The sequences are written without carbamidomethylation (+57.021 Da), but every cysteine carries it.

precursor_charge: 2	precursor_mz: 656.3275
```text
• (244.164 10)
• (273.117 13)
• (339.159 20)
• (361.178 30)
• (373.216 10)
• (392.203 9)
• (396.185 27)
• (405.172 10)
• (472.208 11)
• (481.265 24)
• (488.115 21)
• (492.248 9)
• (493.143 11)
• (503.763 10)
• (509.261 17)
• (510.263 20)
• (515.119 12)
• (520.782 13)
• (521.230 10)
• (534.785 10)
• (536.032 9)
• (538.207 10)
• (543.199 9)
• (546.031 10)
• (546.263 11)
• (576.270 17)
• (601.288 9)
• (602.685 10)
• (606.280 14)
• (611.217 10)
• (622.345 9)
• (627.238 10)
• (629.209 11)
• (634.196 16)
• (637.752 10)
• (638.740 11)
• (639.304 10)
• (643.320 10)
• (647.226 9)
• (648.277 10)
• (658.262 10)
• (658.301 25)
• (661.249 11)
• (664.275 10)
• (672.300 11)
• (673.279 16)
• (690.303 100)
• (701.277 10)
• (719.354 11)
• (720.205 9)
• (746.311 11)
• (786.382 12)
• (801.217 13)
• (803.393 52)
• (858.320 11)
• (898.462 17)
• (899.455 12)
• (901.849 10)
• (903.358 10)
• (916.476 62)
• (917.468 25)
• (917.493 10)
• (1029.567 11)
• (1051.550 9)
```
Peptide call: GE[Dehydrated]GGILINSQGER
Probability correct: 85%
Lower-ranked matches: none
Modifications: dehydration on E2
Elemental formula: C54H90N18O20
Theoretical neutral mass: 1310.6579 Da
Precursor mass error: -13.3 ppm
Intensity explained: 44%
Cleavages seen: 6 of 12
Observed mass: 1310.640 Da
Order not fixed by the main ion series: G1-G4, S9-Q10, G11-R13
Assigned peaks:
- internal SQG, 273.12
- y3, 361.18
- b5, 396.19
- y4-NH3, 472.21
- b6, 509.26
- y10-H2O^2+, 534.79
- y5, 576.27
- b7, 622.35
- y6-H2O, 672.30
- y6-NH3, 673.28
- y6, 690.30
- b8-NH3, 719.35
- y7-NH3, 786.38
- y7, 803.39
- y8-H2O, 898.46
- y8-NH3, 899.46
- y8, 916.48
- y9, 1029.57

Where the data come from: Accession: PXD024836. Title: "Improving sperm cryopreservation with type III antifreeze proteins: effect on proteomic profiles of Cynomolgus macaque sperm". Proteolysis was carried out with trypsin. The data come from timsTOF Pro.